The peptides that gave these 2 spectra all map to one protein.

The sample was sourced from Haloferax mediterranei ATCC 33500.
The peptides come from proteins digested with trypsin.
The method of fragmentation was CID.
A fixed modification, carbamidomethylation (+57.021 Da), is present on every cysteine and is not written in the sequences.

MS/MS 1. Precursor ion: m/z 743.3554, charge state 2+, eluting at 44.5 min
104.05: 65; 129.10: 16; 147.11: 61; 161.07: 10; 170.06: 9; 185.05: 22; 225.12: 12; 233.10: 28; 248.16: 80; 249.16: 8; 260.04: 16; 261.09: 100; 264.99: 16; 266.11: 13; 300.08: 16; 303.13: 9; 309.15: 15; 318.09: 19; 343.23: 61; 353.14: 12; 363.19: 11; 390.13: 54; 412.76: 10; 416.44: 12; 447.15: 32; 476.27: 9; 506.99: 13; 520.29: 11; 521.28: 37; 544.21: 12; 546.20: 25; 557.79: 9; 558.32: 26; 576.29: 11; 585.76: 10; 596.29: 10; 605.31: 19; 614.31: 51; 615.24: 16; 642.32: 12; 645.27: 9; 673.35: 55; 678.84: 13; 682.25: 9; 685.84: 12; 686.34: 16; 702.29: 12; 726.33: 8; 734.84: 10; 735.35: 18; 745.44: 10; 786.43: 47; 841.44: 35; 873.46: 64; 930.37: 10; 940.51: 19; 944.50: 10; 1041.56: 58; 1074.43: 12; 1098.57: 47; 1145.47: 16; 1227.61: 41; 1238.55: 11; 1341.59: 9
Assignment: DSDEVVVHELDTK
Match confidence: 99%
Annotated peaks: y(2) 248.16; y(1) 147.11; y(7) 841.44; b(5) 546.20; b(2)-H2O 185.05; y(5) 605.31; y(8) 940.51; b(3) 318.09; b(3)-H2O 300.08; y(1)-H2O 129.10; y(12)++ 685.84; y(11)++ 642.32; y(9)++ 520.29; y(10)-NH3++ 576.29; b(11) 1238.55; y(3) 363.19; prec-NH3++ 734.84; b(6) 645.27; y(4) 476.27; b(7)-H2O 726.33

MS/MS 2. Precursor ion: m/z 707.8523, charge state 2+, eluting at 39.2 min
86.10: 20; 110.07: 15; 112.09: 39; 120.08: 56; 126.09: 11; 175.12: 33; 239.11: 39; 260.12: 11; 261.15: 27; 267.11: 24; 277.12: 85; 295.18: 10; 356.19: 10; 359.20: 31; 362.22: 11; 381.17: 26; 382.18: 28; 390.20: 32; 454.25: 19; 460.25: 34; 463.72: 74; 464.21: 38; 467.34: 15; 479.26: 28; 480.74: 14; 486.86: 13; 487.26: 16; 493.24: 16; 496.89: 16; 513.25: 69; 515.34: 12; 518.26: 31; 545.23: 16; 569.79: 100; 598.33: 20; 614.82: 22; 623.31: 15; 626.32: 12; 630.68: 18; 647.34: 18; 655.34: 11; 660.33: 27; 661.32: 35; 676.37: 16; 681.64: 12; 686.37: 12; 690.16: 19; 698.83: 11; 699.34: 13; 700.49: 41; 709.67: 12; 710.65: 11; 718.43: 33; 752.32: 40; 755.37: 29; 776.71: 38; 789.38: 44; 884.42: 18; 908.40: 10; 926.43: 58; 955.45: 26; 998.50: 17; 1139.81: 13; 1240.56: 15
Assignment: FEIVHEEATPSR
Match confidence: 99%
Annotated peaks: y(10)++ 569.79; b(2) 277.12; y(8)++ 463.72; y(9)++ 513.25; y(8) 926.43; imm F 120.08; y(7) 789.38; int HE-CO 239.11; y(4) 460.25; y(1) 175.12; b(3) 390.20; y(3) 359.20; b(6) 755.37; y(6) 660.33; b(8) 955.45; int HE 267.11; imm L/I 86.10; b(7) 884.42; imm H 110.07; prec-NH3++ 699.34

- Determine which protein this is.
  Small ribosomal subunit protein eS24 (rps24E, I3R620).

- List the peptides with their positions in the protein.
  FEIVHEEATPSR (21-32), DSDEVVVHELDTK (46-58).

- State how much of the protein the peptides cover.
  A total of 25 of 101 residues (25%).